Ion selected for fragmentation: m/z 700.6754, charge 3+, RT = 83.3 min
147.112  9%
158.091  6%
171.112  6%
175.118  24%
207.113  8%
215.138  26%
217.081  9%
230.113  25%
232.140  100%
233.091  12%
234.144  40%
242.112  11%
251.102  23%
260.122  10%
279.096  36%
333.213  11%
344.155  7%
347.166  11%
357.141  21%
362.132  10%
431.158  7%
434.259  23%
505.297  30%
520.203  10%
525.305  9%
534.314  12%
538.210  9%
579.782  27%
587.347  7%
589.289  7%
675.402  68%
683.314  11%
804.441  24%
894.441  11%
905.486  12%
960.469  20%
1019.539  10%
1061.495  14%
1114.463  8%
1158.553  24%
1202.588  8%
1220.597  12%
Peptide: YDTSAITQNSNTEGLATVSK (99%)
Modifications: none; Elemental formula: C87H142N24O36; Theoretical neutral mass: 2099.0019 Da; Error: +1.2 ppm; Protein: Myosin-4 (MYO4, P32492); Organism: Saccharomyces cerevisiae; Stretches of unproven order: Y1-D2, T3-A5, I6-Q8, N9-S10, G14-L15
Fragment ions:
147.112  y1
234.144  y2
333.213  y3
434.259  y4
505.297  y5
675.402  y7
804.441  y8
905.486  y9
1019.539  y10
1220.597  y12
279.096  b2
538.210  b5
1202.588  y12-18
960.469  y19-17(2+)
362.132  b3-18
520.203  b5-18
251.102  a2
171.112  GL internal
215.138  IT internal
217.081  DT internal
230.113  TQ internal
242.112  TSA-18 internal
260.122  TSA internal
344.155  TQN internal

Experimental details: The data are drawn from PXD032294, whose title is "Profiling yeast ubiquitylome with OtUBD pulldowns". The sample was taken from Saccharomyces cerevisiae. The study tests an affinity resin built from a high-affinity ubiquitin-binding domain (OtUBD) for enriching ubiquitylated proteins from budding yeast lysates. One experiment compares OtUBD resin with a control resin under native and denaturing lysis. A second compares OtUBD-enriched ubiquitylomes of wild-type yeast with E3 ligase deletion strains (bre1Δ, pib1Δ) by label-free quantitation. Recorded for this sample: material: whole cell lysate, affinity pulldown eluate; medium: YPD; time: mid-exponential phase. Proteins were cut into peptides with trypsin. Instrument | Q Exactive.